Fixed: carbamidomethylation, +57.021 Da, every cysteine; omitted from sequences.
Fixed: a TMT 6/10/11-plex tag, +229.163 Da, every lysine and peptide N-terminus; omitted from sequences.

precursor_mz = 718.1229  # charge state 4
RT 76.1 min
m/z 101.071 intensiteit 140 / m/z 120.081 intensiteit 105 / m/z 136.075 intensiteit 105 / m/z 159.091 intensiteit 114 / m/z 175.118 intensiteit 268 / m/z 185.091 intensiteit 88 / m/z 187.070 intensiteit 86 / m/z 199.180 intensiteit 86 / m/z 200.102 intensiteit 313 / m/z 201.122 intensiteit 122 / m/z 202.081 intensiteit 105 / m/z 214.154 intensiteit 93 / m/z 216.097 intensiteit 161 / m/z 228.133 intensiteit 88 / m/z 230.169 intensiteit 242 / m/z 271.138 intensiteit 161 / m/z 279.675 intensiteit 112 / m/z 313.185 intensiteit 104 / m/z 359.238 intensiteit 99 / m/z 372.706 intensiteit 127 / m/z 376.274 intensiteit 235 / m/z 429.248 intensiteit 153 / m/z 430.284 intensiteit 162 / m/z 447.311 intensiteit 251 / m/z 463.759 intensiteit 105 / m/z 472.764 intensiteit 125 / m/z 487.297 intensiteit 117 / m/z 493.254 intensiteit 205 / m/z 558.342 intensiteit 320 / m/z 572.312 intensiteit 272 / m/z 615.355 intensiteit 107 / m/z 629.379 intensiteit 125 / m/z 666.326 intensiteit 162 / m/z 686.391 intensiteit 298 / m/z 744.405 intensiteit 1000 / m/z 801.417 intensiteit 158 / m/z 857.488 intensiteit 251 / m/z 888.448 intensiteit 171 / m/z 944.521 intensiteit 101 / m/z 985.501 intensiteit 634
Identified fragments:
m/z 101.071: imm(Q)
m/z 175.118: y1
m/z 185.091: internal PS
m/z 187.070: internal AD
m/z 200.102: internal QA
m/z 201.122: internal IS
m/z 202.081: internal NS
m/z 216.097: internal SQ
m/z 228.133: internal IN
m/z 230.169: intact tag
m/z 271.138: internal QAA
m/z 313.185: internal LQA
m/z 359.238: y3
m/z 430.284: b2
m/z 487.297: y4
m/z 493.254: y9++
m/z 558.342: b3
m/z 615.355: y5
m/z 629.379: b4
m/z 686.391: y6
m/z 744.405: b5
m/z 801.417: y7
m/z 857.488: b6
m/z 888.448: y8
m/z 944.521: b7
m/z 985.501: y9
Possible identities:
1. SLQADISQAAQIINSDPSDAQQALR [0.99]
Formula: C117[13C]4H202N35[15N]O44
Precursor error: -5.4 ppm
Share of listed intensity explained: 73%
Bond coverage: 14 of 24
Neutral mass: 2868.462 Da
Residues the ladder does not order: S1-L2, Q8-D16, A23-L24

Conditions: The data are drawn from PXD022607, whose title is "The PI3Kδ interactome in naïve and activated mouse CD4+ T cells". Origin (species): Mus musculus. The sample: material: CD4+ T cell blasts; extract: streptavidin affinity purification; mixed: p110δ-AviTag vs control pull-down, unstimulated vs TCR-stimulated. Digestion was done with trypsin. The measurements used Q Exactive Plus as the mass spectrometer and HCD for fragmentation.